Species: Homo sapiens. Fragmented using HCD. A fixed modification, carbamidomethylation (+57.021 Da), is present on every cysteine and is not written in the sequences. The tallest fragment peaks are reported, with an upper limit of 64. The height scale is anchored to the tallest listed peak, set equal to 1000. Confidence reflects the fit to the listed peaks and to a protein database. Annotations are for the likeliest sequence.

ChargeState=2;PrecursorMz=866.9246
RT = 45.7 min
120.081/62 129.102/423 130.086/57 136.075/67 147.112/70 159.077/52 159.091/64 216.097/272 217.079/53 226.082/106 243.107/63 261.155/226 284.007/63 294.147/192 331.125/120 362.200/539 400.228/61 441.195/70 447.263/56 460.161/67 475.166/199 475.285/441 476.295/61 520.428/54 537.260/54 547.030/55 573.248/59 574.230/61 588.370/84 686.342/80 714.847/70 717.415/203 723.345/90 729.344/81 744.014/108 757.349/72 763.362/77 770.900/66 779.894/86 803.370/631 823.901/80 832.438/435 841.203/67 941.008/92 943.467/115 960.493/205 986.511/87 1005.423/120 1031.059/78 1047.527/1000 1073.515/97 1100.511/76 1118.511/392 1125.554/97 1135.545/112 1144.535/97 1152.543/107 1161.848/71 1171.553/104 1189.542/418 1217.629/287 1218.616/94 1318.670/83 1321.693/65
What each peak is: 147.112 y1+ +K | 261.155 y2+ +N | 362.200 y3+ +T | 475.285 y4+ +L | 588.370 y5+ +I | 717.415 y6+ +E | 832.438 y7+ +D | 960.493 y8+ +Q | 1047.527 y9+ +S | 1217.629 y11+ +GI | 1318.670 y12+ +T | 129.102 y1-H2O+ | 130.086 y1-NH3+ | 943.467 y8-NH3+ | 331.125 internal-SQD
Peptide candidates:
  (+43.01)-EQNTGISQDEILTNK - fairly high, 90%
Modified residues: carbamylation on the N-terminus
Elemental formula: C70H117N21O30
Monoisotopic mass: 1731.8275 Da
Error: +4.1 ppm
Share of listed intensity explained: 44%
Cleavages seen: 11 of 14
Observed mass: 1731.835 Da